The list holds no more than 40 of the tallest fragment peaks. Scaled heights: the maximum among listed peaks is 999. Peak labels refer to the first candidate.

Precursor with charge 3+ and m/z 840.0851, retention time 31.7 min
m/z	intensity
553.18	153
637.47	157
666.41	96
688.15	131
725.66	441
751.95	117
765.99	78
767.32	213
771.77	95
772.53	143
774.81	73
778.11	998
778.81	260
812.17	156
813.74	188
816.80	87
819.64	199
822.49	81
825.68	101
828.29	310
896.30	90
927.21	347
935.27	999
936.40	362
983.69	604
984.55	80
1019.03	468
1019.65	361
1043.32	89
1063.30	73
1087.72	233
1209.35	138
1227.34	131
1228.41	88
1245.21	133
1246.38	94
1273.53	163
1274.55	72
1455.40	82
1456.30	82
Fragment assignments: y8 = 935.27, y9 = 1063.30, y11 = 1273.53, y11 2+ = 637.47, y12 2+ = 688.15, y14 2+ = 812.17, y16 2+ = 927.21, y17 2+ = 983.69, y18 2+ = 1019.03, y19 2+ = 1087.72, y19 3+ = 725.66, y21 3+ = 778.11, b6 = 553.18, b7 = 666.41, b9 = 896.30, b10 = 1043.32, y6 or b8 = 767.32, y8 isotope = 936.40, y11 isotope = 1274.55
Proposed sequence: ADGTHAITEFTTPLKPAPC[+57.0215]SFEK
Conf.: very high, 99%
PTMs: carbamidomethylation on C19
Calculated monoisotopic mass: 2517.2210 Da
Backbone bonds with an ion: 11 of 22
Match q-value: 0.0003
Species: Akkermansia muciniphila
Measured neutral mass: 2517.233 Da

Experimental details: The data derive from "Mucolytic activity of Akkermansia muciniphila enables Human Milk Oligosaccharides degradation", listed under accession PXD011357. This sample is of Akkermansia muciniphila ATCC BAA-835 origin. Conditions of this sample: strain: Muc T (ATCC BAA-835); material: cells; genotype: wild type; medium: basal medium with 0.5% purified mucin; time: 15 h. The digesting enzyme was trypsin. Fragmentation: CID; instrument: LTQ Orbitrap. Fragment masses are of low resolution, good to about 0.5 m/z.